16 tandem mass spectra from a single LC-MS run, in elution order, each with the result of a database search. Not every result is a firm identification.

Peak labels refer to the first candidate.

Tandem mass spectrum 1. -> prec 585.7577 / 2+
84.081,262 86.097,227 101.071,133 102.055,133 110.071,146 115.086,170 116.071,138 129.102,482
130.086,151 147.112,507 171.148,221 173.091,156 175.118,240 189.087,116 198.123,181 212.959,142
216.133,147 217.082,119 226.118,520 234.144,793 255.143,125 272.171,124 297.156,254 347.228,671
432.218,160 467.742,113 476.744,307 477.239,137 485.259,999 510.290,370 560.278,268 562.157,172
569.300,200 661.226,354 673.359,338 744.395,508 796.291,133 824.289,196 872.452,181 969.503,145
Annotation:
- y1 +K, 147.112
- y2 +S, 234.144
- y3 +L, 347.228
- y4 +Y, 510.290
- b2 +TD, 217.082
- b5 +GC[Trioxidation]H, 562.157
- b6 +V, 661.226
- b7 +Y, 824.289
- y1-H2O, 129.102
- y1-NH3, 130.086
- y2-H2O, 216.133
- a2, 189.087
- a7, 796.291
- K-NH3 immonium, 84.081
- L/I immonium, 86.097
- H immonium, 110.071
Proposed peptide: TDGC[Trioxidation]HVYLSK
Reliability: 0.85
Competing matches: none
Protein: Adenylyl cyclase-associated protein 1 (CAP1, Q3SYV4)

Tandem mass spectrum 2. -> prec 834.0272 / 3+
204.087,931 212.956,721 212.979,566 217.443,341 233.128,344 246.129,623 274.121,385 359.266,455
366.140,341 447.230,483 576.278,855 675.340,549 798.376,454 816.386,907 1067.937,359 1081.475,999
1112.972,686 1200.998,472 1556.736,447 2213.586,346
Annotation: no ion series assigned
Proposed peptide: not identified

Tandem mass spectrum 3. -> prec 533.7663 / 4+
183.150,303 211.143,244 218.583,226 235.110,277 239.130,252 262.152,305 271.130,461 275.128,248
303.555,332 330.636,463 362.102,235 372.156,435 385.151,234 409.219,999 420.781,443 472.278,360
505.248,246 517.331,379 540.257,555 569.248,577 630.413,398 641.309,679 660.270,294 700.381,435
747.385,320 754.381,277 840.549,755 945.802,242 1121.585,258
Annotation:
- y2 +SR, 262.152
- y3 +F, 409.219
- y4 +M, 540.257
- y5 +T, 641.309
- y6 +L, 754.381
- y10, 1121.585
- b6, 569.248
- b6-CH4SO, 505.248
Proposed peptide: GAGHM[Oxidation]VPTDKPQAALTMFSR via the M+1 peak
Reliability: 0.85
Competing matches: none

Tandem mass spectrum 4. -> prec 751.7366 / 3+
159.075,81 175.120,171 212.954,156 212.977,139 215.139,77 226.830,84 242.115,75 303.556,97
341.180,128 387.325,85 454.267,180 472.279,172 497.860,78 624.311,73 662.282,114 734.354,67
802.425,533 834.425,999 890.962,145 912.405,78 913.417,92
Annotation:
- y1 +R, 175.120
- y14(2+), 834.425
- y15(2+) +I, 890.962
- b2 +TG, 159.075
- b5 +TVL, 472.279
- y14-CH4SO(2+), 802.425
- b3-H2O, 242.115
- b4-H2O, 341.180
- b5-H2O, 454.267
Proposed peptide: TGTVLIPGTTQM[Oxidation]TQKDILYR via the M+1 peak
Reliability: 0.45
Competing matches: TGTVLIP[Oxidation]GTTQMTQKDILYR via the M+1 peak (0.15)

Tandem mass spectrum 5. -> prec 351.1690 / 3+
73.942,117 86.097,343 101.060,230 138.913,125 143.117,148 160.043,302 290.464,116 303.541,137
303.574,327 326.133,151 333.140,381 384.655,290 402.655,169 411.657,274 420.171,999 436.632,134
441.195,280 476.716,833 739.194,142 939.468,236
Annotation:
- y5(2+), 333.140
Proposed peptide: AWKEMEEK via the M+1 peak
Reliability: 0.35
Competing matches: none

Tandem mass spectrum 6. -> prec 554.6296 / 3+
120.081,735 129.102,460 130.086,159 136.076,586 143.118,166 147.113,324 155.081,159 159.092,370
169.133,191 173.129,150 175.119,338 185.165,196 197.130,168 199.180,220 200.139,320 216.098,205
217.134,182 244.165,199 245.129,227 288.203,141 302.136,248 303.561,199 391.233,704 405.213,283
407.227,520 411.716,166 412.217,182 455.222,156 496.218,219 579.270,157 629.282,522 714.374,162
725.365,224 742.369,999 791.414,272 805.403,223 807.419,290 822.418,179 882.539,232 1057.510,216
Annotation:
- y1 +K, 147.113
- y3 +P[Oxidation]F, 407.227
- y7, 807.419
- b2 +KA, 200.139
- b6, 629.282
- b7 +L, 742.369
- b10 +LSD, 1057.510
- y1-H2O, 129.102
- y1-NH3, 130.086
- a7, 714.374
- F immonium, 120.081
Proposed peptide: KAQDEGLLSDVVP[Oxidation]FK
Reliability: 0.70
Competing matches: none

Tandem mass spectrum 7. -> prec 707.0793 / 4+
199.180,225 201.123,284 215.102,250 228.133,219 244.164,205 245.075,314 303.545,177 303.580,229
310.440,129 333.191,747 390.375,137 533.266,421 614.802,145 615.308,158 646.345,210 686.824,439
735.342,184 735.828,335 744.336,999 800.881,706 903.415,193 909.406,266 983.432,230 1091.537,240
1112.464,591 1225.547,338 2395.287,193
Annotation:
- y2 +WK, 333.191
- y4 +AE, 533.266
- y5 +I, 646.345
- y10, 1091.537
- y11(2+) +H, 614.802
- y13(2+) +SG, 686.824
- y14(2+) +N[Deamidated], 744.336
- y15(2+) +I, 800.881
- y25(3+), 909.406
- b2 +VD, 215.102
- b9, 983.432
- b10 +E, 1112.464
- b11 +L, 1225.547
- y14-H2O(2+), 735.342
- y14-NH3(2+), 735.828
- int. TV, 201.123
- int. DE, 245.075
- y11(2+) isotope, 615.308
Proposed peptide: VDTVNHMADELIN[Deamidated]SGHSDAATIAEWK
Reliability: 0.90
Competing matches: none
Protein: Spectrin beta chain (SPTBN1, A0A3Q1MXU7)

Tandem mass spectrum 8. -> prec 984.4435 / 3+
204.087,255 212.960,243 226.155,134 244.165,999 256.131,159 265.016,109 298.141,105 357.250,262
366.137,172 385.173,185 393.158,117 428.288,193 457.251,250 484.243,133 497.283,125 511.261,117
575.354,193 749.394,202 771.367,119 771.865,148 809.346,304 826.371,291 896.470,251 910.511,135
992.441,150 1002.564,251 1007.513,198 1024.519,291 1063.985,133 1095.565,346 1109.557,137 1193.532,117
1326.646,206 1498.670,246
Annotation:
- y2 +PK, 244.165
- y3 +L, 357.250
- y4 +A, 428.288
- y5 +F, 575.354
- y6 +C[Propionamide], 749.394
- y7 +F, 896.470
- y8 +Q, 1024.519
- y9 +A, 1095.565
- y11 +GC[Propionamide], 1326.646
- y13 +N[Deamidated]G, 1498.670
- b3 +SPA, 256.131
- b4 +E, 385.173
- b5 +V, 484.243
- b8 +NNN, 826.371
- y2-H2O, 226.155
- y8-NH3, 1007.513
- b8-NH3, 809.346
- b11-NH3, 1193.532
- int. PAE, 298.141
- int. C[Propionamide]FA, 393.158
Proposed peptide: SPAEVNNNPC[Propionamide]LENN[Deamidated]GGC[Propionamide]AQFC[Propionamide]FALPK
Reliability: 0.65
Competing matches: SPAEVNNNPC[Propionamide]LEN[Deamidated]NGGC[Propionamide]AQFC[Propionamide]FALPK (0.15); SPAEVNNNPC[Propionamide]LENNGGC[Propionamide]AQFC[Propionamide]FALPK via the M+1 peak (0.10)
Protein: Low-density lipoprotein receptor-related protein 2 (LRP2, F1N6H1)

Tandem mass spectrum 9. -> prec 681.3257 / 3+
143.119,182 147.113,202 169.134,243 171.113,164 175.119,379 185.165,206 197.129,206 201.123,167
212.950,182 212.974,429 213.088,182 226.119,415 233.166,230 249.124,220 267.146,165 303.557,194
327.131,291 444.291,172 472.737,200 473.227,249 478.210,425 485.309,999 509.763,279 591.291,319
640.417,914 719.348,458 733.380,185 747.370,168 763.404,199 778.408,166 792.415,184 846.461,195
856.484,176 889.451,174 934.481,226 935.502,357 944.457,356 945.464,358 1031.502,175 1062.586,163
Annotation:
- y1 +R, 175.119
- y3 +C[Propionamide]E, 478.210
- y4 +I, 591.291
- y5 +Q, 719.348
- y7 +PQ, 944.457
- y7(2+), 472.737
- y8 +S, 1031.502
- b7, 763.404
- a2, 267.146
- y7 isotope, 945.464
Proposed peptide: FFGNLAIMDSPQQIC[Propionamide]ER via the M+2 peak
Reliability: 0.60
Competing matches: FFGN[Deamidated]LAIMDSPQQIC[Propionamide]ER via the M+1 peak (0.30)
Protein: 26S proteasome non-ATPase regulatory subunit 5 (PSMD5, Q0P5A6)

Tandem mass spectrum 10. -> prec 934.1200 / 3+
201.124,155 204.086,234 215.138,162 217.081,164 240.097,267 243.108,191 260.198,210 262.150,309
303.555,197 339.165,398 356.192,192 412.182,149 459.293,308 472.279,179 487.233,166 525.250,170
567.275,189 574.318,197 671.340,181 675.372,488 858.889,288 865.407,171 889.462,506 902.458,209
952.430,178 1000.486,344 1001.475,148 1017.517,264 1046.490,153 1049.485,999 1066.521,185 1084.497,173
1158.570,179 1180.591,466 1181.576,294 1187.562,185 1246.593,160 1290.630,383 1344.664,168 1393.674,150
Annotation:
- y2 +IK, 260.198
- y4 +AQ, 459.293
- y5 +D, 574.318
- y6 +T, 675.372
- y8 +DV, 889.462
- y9 +Q, 1017.517
- y10 +Y, 1180.591
- y18(2+), 1000.486
- b4, 487.233
- int. NQL, 356.192
Proposed peptide: LMNQLAELN[Deamidated]GSIGNYYQDVTDAQIK via the M+1 peak
Reliability: 0.75
Competing matches: LMNQLAELNGSIGN[Deamidated]YYQDVTDAQIK via the M+1 peak (0.10)
Protein: Golgin B1 (GOLGB1, A0AAA9SMB5)

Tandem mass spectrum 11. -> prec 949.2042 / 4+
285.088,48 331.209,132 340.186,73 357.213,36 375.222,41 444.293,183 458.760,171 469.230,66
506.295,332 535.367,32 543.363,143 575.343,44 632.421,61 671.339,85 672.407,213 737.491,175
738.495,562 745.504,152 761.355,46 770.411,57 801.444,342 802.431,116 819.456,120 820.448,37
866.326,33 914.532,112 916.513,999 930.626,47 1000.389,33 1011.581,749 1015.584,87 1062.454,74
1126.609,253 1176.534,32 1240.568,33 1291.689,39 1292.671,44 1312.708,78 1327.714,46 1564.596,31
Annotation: no ion series assigned
Proposed peptide: no peptide assigned

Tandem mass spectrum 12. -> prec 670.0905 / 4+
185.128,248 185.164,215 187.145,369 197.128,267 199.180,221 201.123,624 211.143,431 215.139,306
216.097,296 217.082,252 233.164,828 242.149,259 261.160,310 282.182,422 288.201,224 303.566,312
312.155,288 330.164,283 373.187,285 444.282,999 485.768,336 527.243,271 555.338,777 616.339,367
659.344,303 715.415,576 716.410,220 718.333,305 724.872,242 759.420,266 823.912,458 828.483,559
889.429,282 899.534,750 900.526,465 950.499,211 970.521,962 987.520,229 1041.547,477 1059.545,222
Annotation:
- y4, 444.282
- y9, 970.521
- y9(2+), 485.768
- y10 +A, 1041.547
- y15(2+), 823.912
- y16(2+) +M, 889.429
- b2 +TV, 201.123
- b19(2+), 1059.545
- int. IAP, 282.182
- int. DTL-H2O, 312.155
- int. DTL, 330.164
- int. PEGKD, 527.243
Proposed peptide: TVDTLLQQMFESEIAPEGKDPSLK via the M+1 peak
Reliability: 0.85
Competing matches: none
Protein: Two pore channel 3 (TPC3, C4IXV8)

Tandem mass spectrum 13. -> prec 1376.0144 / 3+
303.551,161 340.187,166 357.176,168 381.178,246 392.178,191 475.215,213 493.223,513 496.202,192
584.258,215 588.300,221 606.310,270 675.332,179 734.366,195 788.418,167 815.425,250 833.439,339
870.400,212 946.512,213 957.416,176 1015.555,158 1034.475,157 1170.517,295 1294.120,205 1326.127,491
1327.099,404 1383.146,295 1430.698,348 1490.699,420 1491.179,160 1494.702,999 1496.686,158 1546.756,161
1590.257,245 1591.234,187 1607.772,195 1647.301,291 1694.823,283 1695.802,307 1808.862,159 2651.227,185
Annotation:
- y3 +M[Oxidation]SK, 381.178
- y4 +D, 496.202
- y7 +FNI, 870.400
- y9 +HY, 1170.517
- y12 +PNI, 1494.702
- y13 +L, 1607.772
- y14 +S, 1694.823
- y22, 2651.227
- y22(2+), 1326.127
- y25(2+) +SQ[Deamidated]L, 1490.699
- y28(2+) +LSL, 1647.301
- b4, 493.223
- b5 +I, 606.310
- b6 +Q, 734.366
- b7 +V, 833.439
- b8 +L, 946.512
- y12-CH4SO, 1430.698
- y22-CH4SO(2+), 1294.120
- y31-NH3(2+), 1808.862
- b4-H2O, 475.215
- b5-H2O, 588.300
- b7-H2O, 815.425
- b9-H2O, 1015.555
- int. Q[Deamidated]LP, 340.187
- int. DIQ, 357.176
- int. LYD, 392.178
- int. PEIED, 584.258
Proposed peptide: TLYDIQVLSLSQ[Deamidated]LPEIEDMEISLPNIHYFNIDM[Oxidation]SK
Reliability: 0.45
Competing matches: TLYDIQVLSLSQLPEIEDMEISLPNIHYFNIDM[Oxidation]SK via the M+1 peak (0.40)
Protein: Uricase (UOX, Q3MHG7)

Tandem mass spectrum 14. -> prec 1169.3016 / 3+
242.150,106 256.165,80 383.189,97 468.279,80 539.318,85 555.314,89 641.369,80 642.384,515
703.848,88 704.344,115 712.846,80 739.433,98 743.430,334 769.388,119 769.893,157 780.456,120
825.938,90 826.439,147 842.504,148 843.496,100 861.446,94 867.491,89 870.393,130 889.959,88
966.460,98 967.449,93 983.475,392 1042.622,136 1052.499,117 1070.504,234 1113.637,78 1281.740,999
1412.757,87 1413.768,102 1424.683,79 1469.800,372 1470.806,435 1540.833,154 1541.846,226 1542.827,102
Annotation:
- y6, 642.384
- y7 +T, 743.430
- y8 +V, 842.504
- y10 +SL, 1042.622
- y11 +A, 1113.637
- y13 +PA, 1281.740
- y13(2+), 641.369
- y14 +M, 1412.757
- y15 +G, 1469.800
- y16 +A, 1540.833
- b3 +AAL, 256.165
- b9, 870.393
- b10 +I, 983.475
- b11 +S, 1070.504
- b15, 1424.683
- b10-NH3, 966.460
- b11-H2O, 1052.499
- int. QI, 242.150
- int. PADV, 383.189
- int. PGSLL, 468.279
- int. PAASLV, 539.318
- y14 isotope, 1413.768
- y15 isotope, 1470.806
- y16 isotope, 1541.846
Proposed peptide: AALANEDGQISPGSLLLAGAIAGMPAASLVTPADVIK via the M+3 peak
Reliability: 0.90
Competing matches: none
Protein: Solute carrier family 25 member 13 (SLC25A13, F1MX88)

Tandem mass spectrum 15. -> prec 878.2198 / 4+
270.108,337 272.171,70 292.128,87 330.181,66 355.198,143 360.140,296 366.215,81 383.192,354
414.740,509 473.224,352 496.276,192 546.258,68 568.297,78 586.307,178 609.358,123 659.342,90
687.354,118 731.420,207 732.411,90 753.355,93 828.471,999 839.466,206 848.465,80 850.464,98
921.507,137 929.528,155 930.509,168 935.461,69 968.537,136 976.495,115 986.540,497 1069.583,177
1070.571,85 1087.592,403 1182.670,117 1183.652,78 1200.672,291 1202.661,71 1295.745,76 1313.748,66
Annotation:
- y7, 731.420
- y7(2+), 366.215
- y8 +P, 828.471
- y8(2+), 414.740
- y9 +T, 929.528
- y10 +G, 986.540
- y11 +T, 1087.592
- y12 +L, 1200.672
- y13 +I, 1313.748
- b3 +TEE, 360.140
- b4 +L, 473.224
- b5 +I, 586.307
- b6 +T, 687.354
- b8 +W[Trp->Kynurenin]V, 976.495
- y10-H2O, 968.537
- y11-H2O, 1069.583
- y11-NH3, 1070.571
- y12-H2O, 1182.670
- y12-NH3, 1183.652
- y13-H2O, 1295.745
- y17-H2O(2+), 839.466
- b5-H2O, 568.297
- int. PGD, 270.108
- int. TW[Trp->Kynurenin], 292.128
- int. PGDI, 383.192
- int. PGDII, 496.276
- int. PGDIIL, 609.358
Proposed peptide: TEELITW[Trp->Kynurenin]VSQFVTLYPGDIILTGTPPGVGVFR
Reliability: 0.40
Competing matches: none

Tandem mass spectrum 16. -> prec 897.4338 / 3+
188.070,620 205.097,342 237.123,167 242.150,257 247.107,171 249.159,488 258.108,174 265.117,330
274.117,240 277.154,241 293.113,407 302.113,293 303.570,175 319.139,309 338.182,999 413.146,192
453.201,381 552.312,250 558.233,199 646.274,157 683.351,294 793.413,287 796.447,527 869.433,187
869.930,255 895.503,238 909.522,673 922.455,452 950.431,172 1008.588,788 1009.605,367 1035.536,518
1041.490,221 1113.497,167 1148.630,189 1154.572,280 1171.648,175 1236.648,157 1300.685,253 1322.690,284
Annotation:
- y1 +W, 205.097
- y2 +N, 319.139
- b7, 552.312
- b8 +M, 683.351
- b10 +LL, 909.522
- b11 +V, 1008.588
- b12 +Y, 1171.648
- b13 +E, 1300.685
- y2-NH3, 302.113
- y4-H2O, 558.233
Proposed peptide: LGPGGAVMLLVYEYTYSWLQENW via the M+1 peak
Reliability: 0.65
Competing matches: LGPGGAVMLLVYEYTYSWLQ[Deamidated]ENW (0.25)
Protein: Mitochondrial 2-oxodicarboxylate carrier (SLC25A21, A0JN87)

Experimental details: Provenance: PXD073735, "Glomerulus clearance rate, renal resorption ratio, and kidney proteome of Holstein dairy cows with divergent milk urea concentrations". The specimen is from Bos taurus. Sample conditions: strain: German Holstein; material: kidney cortex and medulla; medium: total mixed ration, 15% crude protein. The proteins had been digested by trypsin. Spectra from Q Exactive HF.